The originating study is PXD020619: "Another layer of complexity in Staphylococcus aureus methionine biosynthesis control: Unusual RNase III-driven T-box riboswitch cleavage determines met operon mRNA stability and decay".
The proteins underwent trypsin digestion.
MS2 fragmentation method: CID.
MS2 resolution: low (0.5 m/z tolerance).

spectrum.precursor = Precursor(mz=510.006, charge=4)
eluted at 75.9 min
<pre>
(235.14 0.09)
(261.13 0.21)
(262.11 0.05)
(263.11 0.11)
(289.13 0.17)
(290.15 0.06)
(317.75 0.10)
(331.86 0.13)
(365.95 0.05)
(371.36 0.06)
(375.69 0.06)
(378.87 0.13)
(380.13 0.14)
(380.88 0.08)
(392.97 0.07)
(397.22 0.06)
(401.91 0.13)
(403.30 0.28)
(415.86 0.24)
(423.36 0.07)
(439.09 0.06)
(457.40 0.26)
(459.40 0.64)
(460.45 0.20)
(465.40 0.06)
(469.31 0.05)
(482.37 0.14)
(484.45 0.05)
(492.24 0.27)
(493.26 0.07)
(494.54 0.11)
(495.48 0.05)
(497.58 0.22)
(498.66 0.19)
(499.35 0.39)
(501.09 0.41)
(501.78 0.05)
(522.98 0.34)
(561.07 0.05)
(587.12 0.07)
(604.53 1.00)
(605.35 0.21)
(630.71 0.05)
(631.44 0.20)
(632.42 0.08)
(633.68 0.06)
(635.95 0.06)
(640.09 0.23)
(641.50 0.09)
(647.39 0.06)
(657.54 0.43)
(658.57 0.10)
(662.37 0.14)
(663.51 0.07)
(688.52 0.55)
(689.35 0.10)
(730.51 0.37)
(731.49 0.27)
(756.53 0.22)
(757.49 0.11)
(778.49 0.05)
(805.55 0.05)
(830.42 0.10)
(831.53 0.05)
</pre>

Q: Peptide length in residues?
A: Peptide length = 16 residues.

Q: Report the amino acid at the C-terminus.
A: R, that is, arginine.

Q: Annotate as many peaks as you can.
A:
y4 484.45
y7++ +YHE 457.40
y8++ +M 522.98
y9++ +Y 604.53
y10++ +A 640.09
y11++ +P 688.52
y11+++ 459.40
b2 +FI 261.13
b5 +HYT 662.37
b5++ 331.86
b7 +PA 830.42
b7++ 415.86
b8++ +Y 497.58
b3-H2O or b6++ 380.13
b5 iso1 663.51
b7 iso1 831.53

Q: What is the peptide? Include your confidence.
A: FIHYTPAYMYHEPLVR (almost certain, 99%)

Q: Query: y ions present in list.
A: y4, y7, y8, y9, y10 and y11.

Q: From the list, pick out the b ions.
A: b2, b5, b7 and b8.

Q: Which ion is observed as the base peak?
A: Ion: y9++. m/z: 604.53. Corresponds to the last 9 residues (YMYHEPLVR), charge 2+.